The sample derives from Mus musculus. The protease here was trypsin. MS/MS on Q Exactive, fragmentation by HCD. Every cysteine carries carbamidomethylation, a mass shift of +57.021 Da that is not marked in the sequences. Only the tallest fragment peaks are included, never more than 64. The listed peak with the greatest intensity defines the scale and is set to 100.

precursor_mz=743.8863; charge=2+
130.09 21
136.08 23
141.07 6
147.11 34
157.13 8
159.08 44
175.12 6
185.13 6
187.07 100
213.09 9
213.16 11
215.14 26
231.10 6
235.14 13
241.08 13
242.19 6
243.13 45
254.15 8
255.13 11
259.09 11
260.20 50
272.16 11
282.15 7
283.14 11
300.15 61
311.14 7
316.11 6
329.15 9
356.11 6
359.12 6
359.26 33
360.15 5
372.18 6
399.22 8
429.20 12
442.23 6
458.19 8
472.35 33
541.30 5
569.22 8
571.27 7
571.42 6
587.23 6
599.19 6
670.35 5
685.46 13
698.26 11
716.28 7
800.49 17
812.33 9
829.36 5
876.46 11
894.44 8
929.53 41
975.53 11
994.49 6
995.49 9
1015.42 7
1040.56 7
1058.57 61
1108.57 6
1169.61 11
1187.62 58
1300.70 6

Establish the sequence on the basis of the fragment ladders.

Precursor: m/z 743.8863; charge: 2+; neutral mass: 1485.758 Da.

y series | from C-terminus | start H2O + H+ (19.018):
y1 147.11: +128.09 = K
y2 260.20: +113.09 = L/I
y3 359.26: +99.06 = V
y4 472.35: +113.09 = L/I
y5 571.42: +99.07 = V
y6 685.46: +114.04 = N
y7 800.49: +115.03 = D
y8 929.53: +129.04 = E
y9 1058.57: +129.04 = E
y10 1187.62: +129.05 = E
y11 1300.70: +113.08 = L/I
Taking the last y ion from MH+ leaves 186.07 = a gap (could be W, or A + D, or E + G, in either order)

Series: b; read from: N-terminus; start: a proton (1.007):
b ion 187.07: +186.06 = a gap (could be W, or A + D, or E + G, in either order)
b ion 300.15: +113.08 = L/I
b ion 429.20: +129.05 = E
b ion 1015.42: +586.22 = a gap (residues unknown)

These singly charged ions give only part of the sequence: [gap 186.06]LEEEDNVLVLK. Read L as L or I.

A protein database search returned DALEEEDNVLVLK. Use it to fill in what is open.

DA accounts for the 186.06 gap (calc. 186.064).
The peptide's calculated mass is 1485.756 Da.

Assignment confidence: very strong, 99%
Peaks accounted for:
147.11,y1
260.20,y2
359.26,y3
472.35,y4
571.42,y5
685.46,y6
800.49,y7
929.53,y8
1058.57,y9
1187.62,y10
1300.70,y11
187.07,b2
300.15,b3
429.20,b4
1015.42,b9
130.09,y1-17
242.19,y2-18
1040.56,y9-18
1169.61,y10-18
282.15,b3-18
159.08,a2
272.16,a3
157.13,AL-28 internal
185.13,AL internal
213.16,VL internal
215.14,LE-28 internal
231.10,EE-28 internal
241.08,EE-18 internal
243.13,LE internal
259.09,EE internal
329.15,DNV internal
359.12,EDN internal
372.18,LEE internal
442.23,DNVL internal
458.19,EDNV internal